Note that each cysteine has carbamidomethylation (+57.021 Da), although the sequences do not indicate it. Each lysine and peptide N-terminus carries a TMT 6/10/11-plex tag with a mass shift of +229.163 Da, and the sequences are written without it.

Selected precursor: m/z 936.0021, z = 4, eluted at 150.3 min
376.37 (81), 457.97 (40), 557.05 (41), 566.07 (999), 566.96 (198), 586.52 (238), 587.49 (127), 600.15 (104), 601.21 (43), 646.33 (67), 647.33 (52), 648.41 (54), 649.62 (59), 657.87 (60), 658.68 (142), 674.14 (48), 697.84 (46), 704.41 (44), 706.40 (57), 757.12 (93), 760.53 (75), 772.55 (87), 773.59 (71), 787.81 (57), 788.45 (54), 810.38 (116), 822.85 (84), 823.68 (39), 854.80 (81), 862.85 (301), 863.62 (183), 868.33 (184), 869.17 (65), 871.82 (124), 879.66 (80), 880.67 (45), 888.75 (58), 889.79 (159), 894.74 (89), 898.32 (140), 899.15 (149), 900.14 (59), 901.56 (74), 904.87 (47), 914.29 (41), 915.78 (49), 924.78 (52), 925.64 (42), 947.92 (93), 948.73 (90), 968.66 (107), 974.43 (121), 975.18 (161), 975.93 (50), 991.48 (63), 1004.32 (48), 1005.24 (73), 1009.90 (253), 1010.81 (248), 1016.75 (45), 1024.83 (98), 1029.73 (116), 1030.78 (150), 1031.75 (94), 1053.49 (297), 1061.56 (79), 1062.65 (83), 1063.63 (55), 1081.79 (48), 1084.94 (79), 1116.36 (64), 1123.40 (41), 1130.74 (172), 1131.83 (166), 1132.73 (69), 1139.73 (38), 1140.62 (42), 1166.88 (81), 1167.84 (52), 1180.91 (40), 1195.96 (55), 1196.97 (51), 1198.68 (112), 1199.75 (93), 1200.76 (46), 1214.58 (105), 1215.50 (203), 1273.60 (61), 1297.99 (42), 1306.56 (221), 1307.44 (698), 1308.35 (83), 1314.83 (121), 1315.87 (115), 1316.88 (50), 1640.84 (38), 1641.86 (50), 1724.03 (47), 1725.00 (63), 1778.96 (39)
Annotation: y1 376.37; b4++ 457.97; b6++ 566.07; y3 586.52; y8++ 600.15; y5 772.55; y13++ 862.85; b11++ 868.33; y14++ 898.32; y6 901.56; b12++ 924.78; y15++ or b21+++ 947.92; b13++ 974.43; y16++ 1004.32; b14++ or b23+++ 1009.90; y7 1061.56; b6 1130.74; y8 1198.68; y8 isotope 1199.75; y19++ 1214.58; y21++ 1306.56; b8 1314.83; b8 isotope 1315.87; y13 1724.03
Proposed sequence: KVVETDPSPYCIVAPDTVIHCEGEPIK (confident)
Chemical formula: C158[13C]12H273N36[15N]3O50S2
Precursor error: +0.5 ppm
Cleavages seen: 13 of 26
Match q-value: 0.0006
Species: Homo sapiens
Cleavage: one end was not made by the enzyme
Stretches of unproven order: K1-E4, T5-D6, P7-S8, P9-C11, P15-I19, G23-E24, P25-I26

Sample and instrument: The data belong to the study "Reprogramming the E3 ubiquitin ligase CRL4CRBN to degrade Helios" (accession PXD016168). Sample: Homo sapiens. The sample: run type: fraction series; strain: Jurkat; material: cells; health: T-cell acute lymphoblastic leukemia cell line; time: 4 hours; tmt channels: vehicle (DMSO) x3, ALV1 1 µM, ALV2 1 µM; fraction: 20. Protease for the digest: trypsin. Instrument used: Orbitrap Fusion Lumos. Fragmentation used: CID. Low-resolution MS/MS; allow 0.5 m/z on fragment masses.